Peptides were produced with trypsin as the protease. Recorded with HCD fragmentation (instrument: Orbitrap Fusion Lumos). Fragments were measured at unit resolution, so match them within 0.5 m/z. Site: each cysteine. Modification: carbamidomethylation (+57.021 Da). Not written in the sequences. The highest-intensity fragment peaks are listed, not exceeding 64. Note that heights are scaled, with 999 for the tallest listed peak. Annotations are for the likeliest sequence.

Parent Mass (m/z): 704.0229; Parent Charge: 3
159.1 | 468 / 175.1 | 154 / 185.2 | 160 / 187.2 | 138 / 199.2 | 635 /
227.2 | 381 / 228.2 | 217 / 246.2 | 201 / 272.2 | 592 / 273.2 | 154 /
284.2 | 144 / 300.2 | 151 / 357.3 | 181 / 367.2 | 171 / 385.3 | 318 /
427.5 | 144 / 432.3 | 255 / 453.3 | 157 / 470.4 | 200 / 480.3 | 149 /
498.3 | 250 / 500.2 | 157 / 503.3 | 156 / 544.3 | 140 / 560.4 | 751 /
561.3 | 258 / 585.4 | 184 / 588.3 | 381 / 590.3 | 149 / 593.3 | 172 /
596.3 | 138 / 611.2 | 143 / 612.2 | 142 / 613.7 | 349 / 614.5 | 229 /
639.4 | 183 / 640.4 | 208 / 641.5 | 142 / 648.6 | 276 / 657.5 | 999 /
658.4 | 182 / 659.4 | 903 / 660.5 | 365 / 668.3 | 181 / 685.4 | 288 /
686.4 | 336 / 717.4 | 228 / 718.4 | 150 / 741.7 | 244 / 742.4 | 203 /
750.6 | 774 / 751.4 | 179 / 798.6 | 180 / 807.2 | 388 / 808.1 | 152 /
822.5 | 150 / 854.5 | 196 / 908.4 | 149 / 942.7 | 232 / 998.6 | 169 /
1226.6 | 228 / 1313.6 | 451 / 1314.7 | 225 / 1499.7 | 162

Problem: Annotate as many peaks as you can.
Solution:
175.1  y1 +R
272.2  y2 +P
432.3  y3 +C
588.3  y5 +GV
717.4  y6 +E
854.5  y7 +H
1226.6  y12
613.7  y12²⁺
1313.6  y13 +S
657.5  y13²⁺
1499.7  y14 +W
750.6  y14²⁺
807.2  y15²⁺ +L
942.7  y18²⁺ +TGL
227.2  b2 +LL
385.3  b4 +TG
498.3  b5 +L
648.6  y13-H2O²⁺
367.2  b4-H2O
480.3  b5-H2O
199.2  a2
300.2  a3
357.3  a4
470.4  a5
500.2  b10²⁺ or y9²⁺
585.4  y11²⁺ or b12²⁺
998.6  b10 or y9
159.1  imm(W)
1314.7  y13 isotope

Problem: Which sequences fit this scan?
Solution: LLTGLLWSGGNGSHEGVCPR
Confidence in the match: 99%

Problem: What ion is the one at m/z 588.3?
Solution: m/z 588.3 = y5; the last 5 residues (GVCPR), charge 1+.

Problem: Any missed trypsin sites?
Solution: It has none.

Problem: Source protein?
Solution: Uncharacterized protein (Tb10.26.0440, Q389J4), residues 862 to 881.